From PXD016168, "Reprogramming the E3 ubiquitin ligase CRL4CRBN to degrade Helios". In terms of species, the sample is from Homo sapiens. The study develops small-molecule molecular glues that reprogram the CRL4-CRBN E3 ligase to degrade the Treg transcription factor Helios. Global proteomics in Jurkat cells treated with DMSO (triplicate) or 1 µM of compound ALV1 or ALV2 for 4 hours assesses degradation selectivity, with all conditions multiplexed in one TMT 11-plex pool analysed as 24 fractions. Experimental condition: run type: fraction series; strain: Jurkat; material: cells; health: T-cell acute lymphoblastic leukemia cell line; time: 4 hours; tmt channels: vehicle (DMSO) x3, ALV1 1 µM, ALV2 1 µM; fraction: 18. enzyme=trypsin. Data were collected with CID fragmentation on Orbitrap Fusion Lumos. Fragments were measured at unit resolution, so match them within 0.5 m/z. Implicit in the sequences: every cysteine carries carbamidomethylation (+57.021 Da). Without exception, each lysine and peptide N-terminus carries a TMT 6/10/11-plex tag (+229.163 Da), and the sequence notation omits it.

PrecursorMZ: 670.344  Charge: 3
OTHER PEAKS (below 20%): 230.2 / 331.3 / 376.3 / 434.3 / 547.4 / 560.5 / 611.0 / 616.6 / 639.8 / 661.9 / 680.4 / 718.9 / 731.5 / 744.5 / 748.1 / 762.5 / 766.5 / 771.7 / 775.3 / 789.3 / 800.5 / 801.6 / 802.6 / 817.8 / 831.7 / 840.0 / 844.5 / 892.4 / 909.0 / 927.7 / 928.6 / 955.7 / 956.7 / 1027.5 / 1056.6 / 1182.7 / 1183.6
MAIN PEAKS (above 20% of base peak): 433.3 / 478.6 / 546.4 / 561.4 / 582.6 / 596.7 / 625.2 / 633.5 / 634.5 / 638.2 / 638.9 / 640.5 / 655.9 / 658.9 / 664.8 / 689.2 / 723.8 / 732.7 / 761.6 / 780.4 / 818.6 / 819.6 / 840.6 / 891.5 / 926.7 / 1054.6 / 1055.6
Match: TPSSECYHGQSLGK
Estimated confidence: 0.99
PTMs: only the fixed ones; Elemental formula: C80[13C]8H139N21[15N]2O28S; Calculated mass: 2008.0090 Da; Share of listed intensity explained: 60%; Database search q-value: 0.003; Source protein: Protein Jade-3 (JADE3, Q92613); Residues: 625-638; Organism: Homo sapiens
Peak labels:
m/z 331.3: b1
m/z 376.3: y1
m/z 433.3: y2
m/z 434.3: y2 iso1
m/z 478.6: y7(2+)
m/z 546.4: y3
m/z 547.4: y3 iso1
m/z 596.7: b8(2+)
m/z 625.2: b9(2+)
m/z 633.5: y4
m/z 634.5: y4 iso1
m/z 664.8: precursor-H2O(3+)
m/z 689.2: b10(2+)
m/z 731.5: b5
m/z 732.7: b11(2+)
m/z 744.5: y5-NH3
m/z 748.1: y11(2+)
m/z 761.6: y5
m/z 762.5: y5 iso1
m/z 789.3: b12(2+)
m/z 800.5: y6-H2O
m/z 801.6: y6-NH3
m/z 802.6: y6-NH3 iso1
m/z 817.8: b13(2+)
m/z 818.6: y6
m/z 819.6: y6 iso1
m/z 840.0: y13(2+)
m/z 891.5: b6
m/z 892.4: b6 iso1
m/z 955.7: y7
m/z 1054.6: b7